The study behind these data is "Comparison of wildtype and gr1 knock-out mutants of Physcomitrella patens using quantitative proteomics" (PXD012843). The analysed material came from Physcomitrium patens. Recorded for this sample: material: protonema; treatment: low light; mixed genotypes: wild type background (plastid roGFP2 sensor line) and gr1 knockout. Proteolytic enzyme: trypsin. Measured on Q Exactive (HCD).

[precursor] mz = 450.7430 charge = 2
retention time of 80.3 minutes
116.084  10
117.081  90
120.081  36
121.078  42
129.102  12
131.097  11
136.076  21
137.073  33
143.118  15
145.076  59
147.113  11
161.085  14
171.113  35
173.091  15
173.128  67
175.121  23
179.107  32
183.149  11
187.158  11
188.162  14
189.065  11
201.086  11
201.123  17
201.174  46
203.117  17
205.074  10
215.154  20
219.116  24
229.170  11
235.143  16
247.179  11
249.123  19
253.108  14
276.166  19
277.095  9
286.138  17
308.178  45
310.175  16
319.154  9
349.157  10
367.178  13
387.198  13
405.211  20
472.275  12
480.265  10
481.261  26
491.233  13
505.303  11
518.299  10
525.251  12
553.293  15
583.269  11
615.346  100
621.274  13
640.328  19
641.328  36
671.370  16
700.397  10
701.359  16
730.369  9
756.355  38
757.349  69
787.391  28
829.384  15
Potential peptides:
1. LGDPLETR | 99%
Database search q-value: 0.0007
Observed mass: 899.471 Da
Annotation:
116.084  10 "n/a"
117.081  90 "n/a"
120.081  36 "n/a"
121.078  42 "n/a"
129.102  12 "n/a"
131.097  11 "n/a"
136.076  21 "n/a"
137.073  33 "n/a"
143.118  15 "a(2)"
145.076  59 "n/a"
147.113  11 "n/a"
161.085  14 "n/a"
171.113  35 "b(2)"
173.091  15 "n/a"
173.128  67 "n/a"
175.121  23 "y(1)"
179.107  32 "n/a"
183.149  11 "n/a"
187.158  11 "n/a"
188.162  14 "n/a"
189.065  11 "n/a"
201.086  11 "n/a"
201.123  17 "n/a"
201.174  46 "n/a"
203.117  17 "n/a"
205.074  10 "n/a"
215.154  20 "n/a"
219.116  24 "n/a"
229.170  11 "n/a"
235.143  16 "n/a"
247.179  11 "n/a"
249.123  19 "n/a"
253.108  14 "n/a"
276.166  19 "y(2)"
277.095  9 "n/a"
286.138  17 "b(3)"
308.178  45 "y(5)++"
310.175  16 "n/a"
319.154  9 "n/a"
349.157  10 "n/a"
367.178  13 "n/a"
387.198  13 "y(3)-H2O"
405.211  20 "y(3)"
472.275  12 "n/a"
480.265  10 "n/a"
481.261  26 "n/a"
491.233  13 "n/a"
505.303  11 "n/a"
518.299  10 "y(4)"
525.251  12 "n/a"
553.293  15 "n/a"
583.269  11 "n/a"
615.346  100 "y(5)"
621.274  13 "n/a"
640.328  19 "n/a"
641.328  36 "n/a"
671.370  16 "n/a"
700.397  10 "n/a"
701.359  16 "n/a"
730.369  9 "y(6)"
756.355  38 "n/a"
757.349  69 "n/a"
787.391  28 "y(7)"
829.384  15 "n/a"